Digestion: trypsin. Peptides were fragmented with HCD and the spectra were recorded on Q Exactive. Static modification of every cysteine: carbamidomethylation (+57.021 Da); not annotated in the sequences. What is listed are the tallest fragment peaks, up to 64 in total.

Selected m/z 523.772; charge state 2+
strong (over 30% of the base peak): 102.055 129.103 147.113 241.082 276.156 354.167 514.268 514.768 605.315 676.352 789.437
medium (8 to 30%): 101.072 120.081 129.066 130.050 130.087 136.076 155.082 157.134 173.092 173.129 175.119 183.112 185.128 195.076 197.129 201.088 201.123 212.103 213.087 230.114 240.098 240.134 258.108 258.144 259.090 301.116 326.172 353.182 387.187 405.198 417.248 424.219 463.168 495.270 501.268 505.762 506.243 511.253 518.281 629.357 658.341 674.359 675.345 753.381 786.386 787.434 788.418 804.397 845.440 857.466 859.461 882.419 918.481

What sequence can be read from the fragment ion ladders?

The precursor ion at m/z 523.772 carries charge 2+, so its neutral mass is 1045.529 Da.

y ladder from the C-terminus, baseline water + proton = 19.018:
y1 147.113: +128.095 = K
y2 276.156: +129.043 = E
y3 405.198: +129.042 = E
y4 518.281: +113.083 = L/I
y5 605.315: +87.034 = S
y6 676.352: +71.037 = A
y7 789.437: +113.085 = L/I
y8 918.481: +129.044 = E
Final y -> MH+: 128.06 = Q

QELASIEEK matches; calculated mass 1045.529 Da. These steps cannot tell L from I.

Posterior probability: 0.99
Interpreted peaks:
514.768	precursor-H2O^2
676.352	y6
605.315	y5
789.437	y7
147.113	y1
129.103	y1-H2O
354.167	b3-NH3
102.055	imm. E
241.082	b2-NH3
276.156	y2
258.144	y2-H2O
130.087	y1-NH3
387.187	y3-H2O
240.098	b2-H2O
230.114	a2
405.198	y3
753.381	b7-H2O
258.108	b2
101.072	a1
518.281	y4
201.123	int(SI)
882.419	b8-H2O
173.129	int(SI-CO)
183.112	int(SI-H2O)
918.481	y8
511.253	b5-H2O
157.134	int(LA-CO)
658.341	y6-H2O
424.219	b4-H2O
185.128	int(LA)
353.182	b3-H2O